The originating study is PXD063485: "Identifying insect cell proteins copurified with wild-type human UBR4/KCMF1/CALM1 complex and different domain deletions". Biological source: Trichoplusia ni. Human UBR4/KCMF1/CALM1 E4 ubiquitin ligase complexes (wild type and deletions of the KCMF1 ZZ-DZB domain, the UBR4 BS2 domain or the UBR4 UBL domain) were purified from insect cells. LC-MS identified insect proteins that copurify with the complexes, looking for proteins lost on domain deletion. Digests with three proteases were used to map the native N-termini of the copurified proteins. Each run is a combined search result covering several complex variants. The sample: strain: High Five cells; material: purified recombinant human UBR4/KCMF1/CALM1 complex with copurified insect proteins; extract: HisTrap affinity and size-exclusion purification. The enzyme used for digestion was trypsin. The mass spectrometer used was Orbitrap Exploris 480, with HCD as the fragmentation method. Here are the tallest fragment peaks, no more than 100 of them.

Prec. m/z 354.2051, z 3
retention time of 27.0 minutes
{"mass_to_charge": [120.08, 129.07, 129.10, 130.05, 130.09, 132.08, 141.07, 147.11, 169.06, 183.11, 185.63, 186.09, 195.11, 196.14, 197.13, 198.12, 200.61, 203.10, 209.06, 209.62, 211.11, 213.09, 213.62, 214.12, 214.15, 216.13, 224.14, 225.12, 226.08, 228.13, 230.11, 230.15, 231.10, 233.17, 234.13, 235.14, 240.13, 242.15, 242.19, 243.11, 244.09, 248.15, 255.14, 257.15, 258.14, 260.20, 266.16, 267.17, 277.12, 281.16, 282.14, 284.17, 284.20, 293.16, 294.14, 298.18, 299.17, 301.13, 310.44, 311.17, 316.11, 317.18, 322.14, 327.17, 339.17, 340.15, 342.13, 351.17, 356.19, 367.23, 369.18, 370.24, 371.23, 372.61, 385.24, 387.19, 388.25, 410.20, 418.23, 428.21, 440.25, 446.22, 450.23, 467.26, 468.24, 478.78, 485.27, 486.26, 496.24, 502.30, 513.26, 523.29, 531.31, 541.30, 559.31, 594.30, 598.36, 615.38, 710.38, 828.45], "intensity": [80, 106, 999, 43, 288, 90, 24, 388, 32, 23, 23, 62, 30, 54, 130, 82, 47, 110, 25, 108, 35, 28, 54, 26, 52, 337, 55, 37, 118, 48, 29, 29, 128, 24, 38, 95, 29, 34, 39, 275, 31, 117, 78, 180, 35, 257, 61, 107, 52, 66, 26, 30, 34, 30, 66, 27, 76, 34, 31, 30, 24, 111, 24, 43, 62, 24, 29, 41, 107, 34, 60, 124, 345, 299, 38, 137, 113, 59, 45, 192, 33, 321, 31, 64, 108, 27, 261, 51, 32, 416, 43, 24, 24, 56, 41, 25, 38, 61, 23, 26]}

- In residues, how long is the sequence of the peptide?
  Length: 9 residues.

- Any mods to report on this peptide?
  No modifications to list.

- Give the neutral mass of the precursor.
  The expression (m/z − 1.00728) × 3 evaluates to 1059.593 Da.

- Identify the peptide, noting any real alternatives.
  1. SKTELNQLK [99%]

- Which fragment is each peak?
  * 129.10 = y1-H2O
* 130.09 = y1-NH3
* 147.11 = y1
* 198.12 = b2-H2O
* 216.13 = b2
* 242.19 = y2-H2O
* 260.20 = y2
* 299.17 = b3-H2O
* 317.18 = b3
* 356.19 = int. LNQ
* 370.24 = y3-H2O
* 371.23 = y3-NH3
* 388.25 = y3
* 418.23 = a4
* 428.21 = b4-H2O
* 446.22 = b4
* 478.78 = y8-NH3(2+)
* 485.27 = y4-NH3
* 502.30 = y4
* 531.31 = a5
* 541.30 = b5-H2O
* 559.31 = b5
* 598.36 = y5-NH3
* 615.38 = y5
* 828.45 = y7-NH3